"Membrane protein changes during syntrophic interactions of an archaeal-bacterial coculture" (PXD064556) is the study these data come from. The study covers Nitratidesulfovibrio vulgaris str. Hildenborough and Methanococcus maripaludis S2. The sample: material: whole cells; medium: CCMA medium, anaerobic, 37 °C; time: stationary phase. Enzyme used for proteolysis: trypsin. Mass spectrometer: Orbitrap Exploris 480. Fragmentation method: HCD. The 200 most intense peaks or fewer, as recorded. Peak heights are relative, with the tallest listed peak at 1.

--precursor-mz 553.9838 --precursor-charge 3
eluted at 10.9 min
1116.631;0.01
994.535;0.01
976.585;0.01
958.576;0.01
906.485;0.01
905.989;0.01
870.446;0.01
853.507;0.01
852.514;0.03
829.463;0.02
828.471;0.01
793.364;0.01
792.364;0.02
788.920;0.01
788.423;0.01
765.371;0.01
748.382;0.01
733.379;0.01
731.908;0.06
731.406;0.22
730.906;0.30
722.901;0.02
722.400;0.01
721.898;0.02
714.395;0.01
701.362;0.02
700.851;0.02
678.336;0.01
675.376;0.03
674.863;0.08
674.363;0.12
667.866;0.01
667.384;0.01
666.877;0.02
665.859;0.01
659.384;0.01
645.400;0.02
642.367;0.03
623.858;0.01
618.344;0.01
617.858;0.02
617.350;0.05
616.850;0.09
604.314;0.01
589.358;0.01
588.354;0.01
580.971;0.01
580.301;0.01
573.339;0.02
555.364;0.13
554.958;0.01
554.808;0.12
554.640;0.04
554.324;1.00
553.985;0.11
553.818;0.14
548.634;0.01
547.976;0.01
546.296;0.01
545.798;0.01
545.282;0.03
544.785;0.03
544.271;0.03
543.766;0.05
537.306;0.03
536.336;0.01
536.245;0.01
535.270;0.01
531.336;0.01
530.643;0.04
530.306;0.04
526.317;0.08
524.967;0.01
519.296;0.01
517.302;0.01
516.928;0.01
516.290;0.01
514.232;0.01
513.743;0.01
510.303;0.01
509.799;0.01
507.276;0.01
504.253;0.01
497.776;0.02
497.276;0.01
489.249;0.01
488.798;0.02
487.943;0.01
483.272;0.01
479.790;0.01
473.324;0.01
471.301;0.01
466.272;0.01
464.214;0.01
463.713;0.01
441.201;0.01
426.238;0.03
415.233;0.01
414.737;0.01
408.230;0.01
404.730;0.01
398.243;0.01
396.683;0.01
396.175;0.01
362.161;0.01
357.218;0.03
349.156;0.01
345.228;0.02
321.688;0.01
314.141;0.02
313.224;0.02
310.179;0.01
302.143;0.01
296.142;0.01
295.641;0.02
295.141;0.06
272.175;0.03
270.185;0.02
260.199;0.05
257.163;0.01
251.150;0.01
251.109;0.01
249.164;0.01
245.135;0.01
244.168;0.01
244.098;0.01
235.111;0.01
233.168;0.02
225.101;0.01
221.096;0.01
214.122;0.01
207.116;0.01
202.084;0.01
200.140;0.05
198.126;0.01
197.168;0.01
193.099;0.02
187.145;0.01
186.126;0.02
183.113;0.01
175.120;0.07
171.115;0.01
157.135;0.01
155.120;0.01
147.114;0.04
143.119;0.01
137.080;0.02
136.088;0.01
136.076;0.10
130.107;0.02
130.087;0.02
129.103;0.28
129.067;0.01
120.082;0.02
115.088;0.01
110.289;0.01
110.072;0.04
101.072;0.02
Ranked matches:
  AKLDSHRPLPAEAVR, firm
Chemical formula: C72H122N24O21
Error: +4.8 ppm
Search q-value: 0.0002
Protein match: Fic family protein (DVU_2042, Q72AF3)
Location: 30-44
Precursor neutral mass: 1658.930 Da
Order not fixed by the main ion series: H6-R7, P8-L9, P10-E12, A13-V14
Peak identities:
y1+	175.120
y3+	345.228
y6+	642.367
y10++	573.339
y11++	616.850
y12++	674.363
y13++	730.906
y14+++	530.306
b2+	200.140
b3+	313.224
b7++	404.730
b9++	509.799
y2-NH3+	257.163
y13-H2O++	721.898
b2-NH3+	183.113
b5-H2O+	497.276
parent-H2O+++	547.976
parent+++	553.985
internal KLD	357.218
immonium H	110.072
y14+++ 13C	530.643
y11++ 13C	617.350
y12++ 13C	674.863
y13-H2O++ 13C	722.400
y13-H2O++ 13C2	722.901
y13++ 13C	731.406
y13++ 13C2	731.908